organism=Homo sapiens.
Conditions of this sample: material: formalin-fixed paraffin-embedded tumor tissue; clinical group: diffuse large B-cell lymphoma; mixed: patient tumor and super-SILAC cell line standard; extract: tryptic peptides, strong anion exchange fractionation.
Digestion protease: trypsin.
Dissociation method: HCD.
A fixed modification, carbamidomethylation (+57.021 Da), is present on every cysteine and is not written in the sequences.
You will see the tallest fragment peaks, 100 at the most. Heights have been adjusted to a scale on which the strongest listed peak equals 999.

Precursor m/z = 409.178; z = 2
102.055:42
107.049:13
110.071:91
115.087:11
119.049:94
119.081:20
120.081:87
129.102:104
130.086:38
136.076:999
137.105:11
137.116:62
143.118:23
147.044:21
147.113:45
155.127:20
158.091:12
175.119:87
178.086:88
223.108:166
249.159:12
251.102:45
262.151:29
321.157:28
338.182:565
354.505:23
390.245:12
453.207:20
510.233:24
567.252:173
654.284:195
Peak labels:
* 175.12 = y1 +R
* 338.18 = y2 +Y
* 453.21 = y3 +N(+0.98)
* 510.23 = y4 +G
* 567.25 = y5 +G
* 654.28 = y6 +S
* 251.10 = b2 +YS
* 158.09 = y1-NH3
* 321.16 = y2-NH3
* 223.11 = a2
* 136.08 = immonium Y
Plausible peptides:
1. YSGGN(+0.98)YR, secure, 99%
Modifications: deamidation on N5; Molecular formula: C35H48N10O13; Monoisotopic mass: 816.3402 Da; Matched intensity: 73%; Backbone bonds with an ion: 6 of 6; Protein: RNA-binding protein 3 (RBM3, P98179); Position in protein: 146-152; Protein's organism: Homo sapiens; Measured neutral mass: 816.341 Da; Order not fixed by the main ion series: none